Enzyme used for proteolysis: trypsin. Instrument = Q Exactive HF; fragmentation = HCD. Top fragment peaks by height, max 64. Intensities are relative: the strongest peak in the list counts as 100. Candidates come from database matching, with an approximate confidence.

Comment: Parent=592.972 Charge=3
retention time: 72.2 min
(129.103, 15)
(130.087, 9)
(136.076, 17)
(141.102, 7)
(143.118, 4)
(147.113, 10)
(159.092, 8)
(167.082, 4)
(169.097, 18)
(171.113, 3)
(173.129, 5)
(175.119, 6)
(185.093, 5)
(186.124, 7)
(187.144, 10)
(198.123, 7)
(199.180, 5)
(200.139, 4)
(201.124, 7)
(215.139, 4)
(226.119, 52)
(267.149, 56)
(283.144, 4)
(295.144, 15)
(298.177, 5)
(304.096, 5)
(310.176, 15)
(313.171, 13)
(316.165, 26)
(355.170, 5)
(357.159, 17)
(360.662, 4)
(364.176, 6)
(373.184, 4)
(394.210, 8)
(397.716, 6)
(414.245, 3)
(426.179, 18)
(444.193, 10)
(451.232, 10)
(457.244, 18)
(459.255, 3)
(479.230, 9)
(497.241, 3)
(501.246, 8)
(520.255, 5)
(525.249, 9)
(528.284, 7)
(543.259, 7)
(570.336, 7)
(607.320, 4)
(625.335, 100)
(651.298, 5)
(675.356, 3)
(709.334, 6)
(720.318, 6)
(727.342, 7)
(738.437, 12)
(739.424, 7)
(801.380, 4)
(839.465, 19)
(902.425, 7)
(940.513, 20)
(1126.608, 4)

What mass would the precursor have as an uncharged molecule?
First m/z − 1.00728, then × 3: 1775.894 Da.

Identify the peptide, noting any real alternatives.
FFPQMSVTTLPAFYK (0.99)

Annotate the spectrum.
mz,ion
129.103,y1-18
130.087,y1-17
136.076,Y immonium
141.102,int(PA-28)
147.113,y1
169.097,int(PA)
173.129,int(VT-28)
187.144,int(TL-28)
198.123,int(PQ-28)
201.124,int(VT)
215.139,int(TL)
226.119,int(PQ)
267.149,a2
295.144,b2
310.176,y2
313.171,y5^2
316.165,int(PAF)
357.159,int(PQM)
444.193,int(PQMS)
457.244,y3
479.230,int(PAFY)
520.255,b4
528.284,y4
543.259,int(PQMSV)
625.335,y5
651.298,b5
720.318,b6-18
839.465,y7
940.513,y8
1126.608,y10

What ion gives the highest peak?
The peak at m/z 625.335 belongs to y5, i.e. the last 5 residues (PAFYK), charge 1+.

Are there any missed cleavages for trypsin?
Count: 0.

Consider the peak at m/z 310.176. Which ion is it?
Ion: y2. m/z: 310.176. Corresponds to the last 2 residues (YK), charge 1+.

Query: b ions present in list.
b2, b4 and b5.